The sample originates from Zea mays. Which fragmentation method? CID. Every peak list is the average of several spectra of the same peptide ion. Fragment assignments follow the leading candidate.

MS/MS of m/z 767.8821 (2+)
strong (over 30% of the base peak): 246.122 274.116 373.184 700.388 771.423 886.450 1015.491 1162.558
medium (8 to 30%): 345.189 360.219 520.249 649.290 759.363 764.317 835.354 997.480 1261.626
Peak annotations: y4 (360.219), y8 (700.388), y9 +A (771.423), y10 +D (886.450), y11 +E (1015.491), y12 +F (1162.558), y13 +V (1261.626), b2 +C(cam)L (274.116), b3 +V (373.184), b4 +F (520.249), b5 +E (649.290), b6 +D (764.317), b7 +A (835.354), y11-H2O (997.480), a2 (246.122), a3 (345.189), p-NH3 2+ (759.363)
Proposed sequence: C(cam)LVFEDAPSGVAAAK (confident)
PTMs: carbamidomethylation on C1 | Chemical formula: C67H107N17O22S | Monoisotopic mass: 1533.7497 Da | Matched intensity: 100% | Residues the ladder does not order: C1-L2, P8-V11, A12-K15